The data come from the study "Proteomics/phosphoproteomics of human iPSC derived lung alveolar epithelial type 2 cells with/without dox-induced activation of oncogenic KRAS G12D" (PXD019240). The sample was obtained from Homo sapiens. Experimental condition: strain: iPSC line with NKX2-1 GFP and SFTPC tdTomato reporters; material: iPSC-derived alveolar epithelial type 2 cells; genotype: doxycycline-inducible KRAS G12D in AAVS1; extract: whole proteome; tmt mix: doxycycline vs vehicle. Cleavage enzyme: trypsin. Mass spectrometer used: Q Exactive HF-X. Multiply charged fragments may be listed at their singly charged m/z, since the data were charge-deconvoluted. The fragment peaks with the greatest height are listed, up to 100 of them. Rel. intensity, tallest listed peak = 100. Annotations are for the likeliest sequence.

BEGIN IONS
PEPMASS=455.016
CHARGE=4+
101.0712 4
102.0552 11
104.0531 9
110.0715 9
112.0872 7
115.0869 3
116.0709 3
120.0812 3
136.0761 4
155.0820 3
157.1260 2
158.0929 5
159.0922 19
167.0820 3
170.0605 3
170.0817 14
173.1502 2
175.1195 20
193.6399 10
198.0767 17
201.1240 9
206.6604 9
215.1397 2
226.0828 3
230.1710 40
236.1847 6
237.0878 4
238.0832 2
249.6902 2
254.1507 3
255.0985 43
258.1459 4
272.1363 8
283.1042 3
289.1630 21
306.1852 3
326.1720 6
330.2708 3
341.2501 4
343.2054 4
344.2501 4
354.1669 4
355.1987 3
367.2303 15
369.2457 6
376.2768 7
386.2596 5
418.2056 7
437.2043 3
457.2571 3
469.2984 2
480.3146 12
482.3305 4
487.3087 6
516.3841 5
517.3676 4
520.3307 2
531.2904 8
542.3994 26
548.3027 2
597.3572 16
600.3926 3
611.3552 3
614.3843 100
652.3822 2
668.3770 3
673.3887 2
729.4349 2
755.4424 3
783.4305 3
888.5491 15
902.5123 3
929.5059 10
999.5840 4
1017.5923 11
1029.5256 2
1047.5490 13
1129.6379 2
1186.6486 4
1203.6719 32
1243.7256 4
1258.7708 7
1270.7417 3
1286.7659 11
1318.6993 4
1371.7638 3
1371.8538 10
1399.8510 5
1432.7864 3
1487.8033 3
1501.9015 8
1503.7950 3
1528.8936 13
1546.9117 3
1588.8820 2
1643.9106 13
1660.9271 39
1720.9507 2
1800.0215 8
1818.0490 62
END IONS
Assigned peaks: 102.0552 immonium E; 112.0872 immonium R-NH3; 158.0929 y1-NH3; 159.0922 immonium W; 175.1195 y1; 193.6399 b1 2+; 230.1710 tag ion; 272.1363 y2-NH3; 289.1630 y2; 418.2056 y3; 482.3305 b2-NH3; 531.2904 y4; 597.3572 b3-NH3; 600.3926 internal EK[+229.1629]L; 614.3843 b3; 673.3887 internal WEK[+229.1629]; 729.4349 internal EK[+229.1629]LE; 783.4305 b4-NH3; 888.5491 y5; 929.5059 b5; 999.5840 y6-H2O; 1017.5923 y6; 1186.6486 y7-NH3; 1203.6719 y7; 1258.7708 a6; 1286.7659 b6; 1318.6993 y8; 1371.8538 a7; 1399.8510 b7; 1528.8936 b8
Rank 1: [+229.1629]-RIDWEK[+229.1629]LENR (prob. 99%)
PTMs: a TMT 6/10/11-plex tag on the N-terminus and a TMT 6/10/11-plex tag on K6
Formula: C75[13C]8H135N21[15N]2O22
Theoretical neutral mass: 1816.0361 Da
Explained intensity: 46%
Protein match: Protein kinase C alpha type (PRKCA, P17252)
Location: 599-608
Residues the ladder does not order: none